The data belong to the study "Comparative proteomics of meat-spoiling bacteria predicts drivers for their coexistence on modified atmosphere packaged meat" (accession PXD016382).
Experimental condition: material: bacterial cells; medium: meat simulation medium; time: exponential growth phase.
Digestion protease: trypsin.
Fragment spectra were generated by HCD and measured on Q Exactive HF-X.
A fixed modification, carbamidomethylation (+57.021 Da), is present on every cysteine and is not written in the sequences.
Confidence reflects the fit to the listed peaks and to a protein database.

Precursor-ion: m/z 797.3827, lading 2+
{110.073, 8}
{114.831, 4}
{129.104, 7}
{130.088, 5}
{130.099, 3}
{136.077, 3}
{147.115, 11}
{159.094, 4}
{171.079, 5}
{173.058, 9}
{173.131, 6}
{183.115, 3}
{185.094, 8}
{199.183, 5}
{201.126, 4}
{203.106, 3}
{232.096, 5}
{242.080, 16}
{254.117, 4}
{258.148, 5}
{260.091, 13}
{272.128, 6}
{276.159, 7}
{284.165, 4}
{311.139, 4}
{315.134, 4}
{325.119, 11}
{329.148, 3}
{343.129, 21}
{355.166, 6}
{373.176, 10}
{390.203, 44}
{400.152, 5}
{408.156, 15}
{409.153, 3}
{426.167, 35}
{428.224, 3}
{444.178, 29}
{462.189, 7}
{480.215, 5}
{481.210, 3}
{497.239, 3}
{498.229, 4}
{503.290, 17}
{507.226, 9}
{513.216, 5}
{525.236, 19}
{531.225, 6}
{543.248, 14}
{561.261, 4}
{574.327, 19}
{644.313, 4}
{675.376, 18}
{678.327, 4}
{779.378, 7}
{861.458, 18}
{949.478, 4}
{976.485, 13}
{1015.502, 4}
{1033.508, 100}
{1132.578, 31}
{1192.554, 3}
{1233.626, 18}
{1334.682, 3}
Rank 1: DGSTTVGDWTAINEK
Match probability: 99%
Not ruled out: none in contention
Modified residues: none | Error: +11.9 ppm | Bond coverage: 13 of 14 | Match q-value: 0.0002 | From protein: CamS family sex pheromone protein (RAK27_08380, A0AAW9K4Q2) | Protein positions: 254-268 | Organism: Carnobacterium maltaromaticum | Stretches of unproven order: D1-G2
Peak identities:
m/z 147.115: y1
m/z 276.159: y2
m/z 390.203: y3
m/z 503.290: y4
m/z 574.327: y5
m/z 675.376: y6
m/z 861.458: y7
m/z 976.485: y8
m/z 1033.508: y9
m/z 1132.578: y10
m/z 1233.626: y11
m/z 1334.682: y12
m/z 173.058: b2
m/z 260.091: b3
m/z 462.189: b5
m/z 561.261: b6
m/z 129.104: y1-H2O
m/z 130.088: y1-NH3
m/z 258.148: y2-H2O
m/z 373.176: y3-NH3
m/z 1015.502: y9-H2O
m/z 242.080: b3-H2O
m/z 343.129: b4-H2O
m/z 444.178: b5-H2O
m/z 543.248: b6-H2O
m/z 232.096: a3
m/z 173.131: internal TV-CO
m/z 183.115: internal TV-H2O
m/z 185.094: internal TT-H2O
m/z 201.126: internal TV
m/z 203.106: internal TT
m/z 272.128: internal VGD
m/z 159.094: immonium W